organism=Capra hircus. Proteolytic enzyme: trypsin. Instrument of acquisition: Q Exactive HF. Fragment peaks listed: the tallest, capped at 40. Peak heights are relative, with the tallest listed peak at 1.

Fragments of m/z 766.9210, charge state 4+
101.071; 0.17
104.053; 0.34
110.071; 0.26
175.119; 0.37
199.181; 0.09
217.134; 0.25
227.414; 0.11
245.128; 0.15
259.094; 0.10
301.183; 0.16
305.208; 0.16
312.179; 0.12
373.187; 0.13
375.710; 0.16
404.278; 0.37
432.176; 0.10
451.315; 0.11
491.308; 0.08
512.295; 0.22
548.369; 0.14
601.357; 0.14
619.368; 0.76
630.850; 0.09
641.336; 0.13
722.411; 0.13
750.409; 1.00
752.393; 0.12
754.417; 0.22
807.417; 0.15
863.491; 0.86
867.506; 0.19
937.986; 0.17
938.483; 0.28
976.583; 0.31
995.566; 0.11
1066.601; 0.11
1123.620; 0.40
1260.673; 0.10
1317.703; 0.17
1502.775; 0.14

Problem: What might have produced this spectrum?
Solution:
* (itraq8)-VSQMLILTPFQGQGHGAQLLETVHR	0.99

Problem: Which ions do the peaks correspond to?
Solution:
- 101.071: immonium Q
- 104.053: immonium M
- 110.071: immonium H
- 175.119: y1
- 217.134: int. PF-CO
- 245.128: int. PF
- 312.179: y2
- 373.187: int. PFQ
- 404.278: b1
- 491.308: b2
- 512.295: y4
- 601.357: b3-H2O
- 619.368: b3
- 630.850: y11++
- 641.336: y5
- 722.411: a4
- 750.409: b4
- 754.417: y6
- 807.417: y15-NH3++
- 863.491: b5
- 867.506: y7
- 937.986: y17++
- 938.483: y17++ isotope
- 976.583: b6
- 995.566: y8
- 1066.601: y9
- 1123.620: y10
- 1260.673: y11
- 1317.703: y12
- 1502.775: y14

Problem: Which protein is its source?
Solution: Histone acetyltransferase type B catalytic subunit (HAT1, G1DGD8), residues 238 to 262.

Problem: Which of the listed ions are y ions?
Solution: y1, y2, y4, y5, y6, y7, y8, y9, y10, y11, y12, y14 and y17.

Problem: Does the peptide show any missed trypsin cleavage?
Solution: No, none.